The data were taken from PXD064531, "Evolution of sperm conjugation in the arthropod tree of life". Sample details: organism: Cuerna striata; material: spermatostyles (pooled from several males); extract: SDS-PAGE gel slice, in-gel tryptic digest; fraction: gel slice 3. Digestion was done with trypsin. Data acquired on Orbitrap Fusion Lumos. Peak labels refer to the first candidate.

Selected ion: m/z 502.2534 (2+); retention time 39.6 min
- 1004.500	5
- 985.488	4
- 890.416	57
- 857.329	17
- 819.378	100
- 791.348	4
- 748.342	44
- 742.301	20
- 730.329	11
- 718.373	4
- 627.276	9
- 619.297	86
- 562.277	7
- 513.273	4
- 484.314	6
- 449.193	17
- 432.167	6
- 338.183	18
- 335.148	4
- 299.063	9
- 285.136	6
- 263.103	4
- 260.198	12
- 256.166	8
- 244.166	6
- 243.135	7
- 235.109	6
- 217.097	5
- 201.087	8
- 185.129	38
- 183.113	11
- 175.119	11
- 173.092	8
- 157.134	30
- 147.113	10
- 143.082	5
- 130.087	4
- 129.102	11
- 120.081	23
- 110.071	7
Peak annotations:
ion	m/z
y(1)	175.119
y(2)	335.148
y(3)	449.193
y(4)	562.277
y(5)	619.297
y(6)	748.342
y(7)	819.378
y(8)	890.416
b(2)	185.129
b(3)	256.166
y(3)-17	432.167
y(6)-18	730.329
a(2)	157.134
AA internal	143.082
AE-28 internal	173.092
AE internal	201.087
Putative IDs:
#1 LAAEGINC[Carbamidomethyl]R (confidence 0.99)
Modified residues: carbamidomethylation on C8 | Share of listed intensity explained: 68% | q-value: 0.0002 | Source protein: transketolase (g.28438, A0A1B6FLZ4) | Location: 526-534 | Observed mass: 1002.492 Da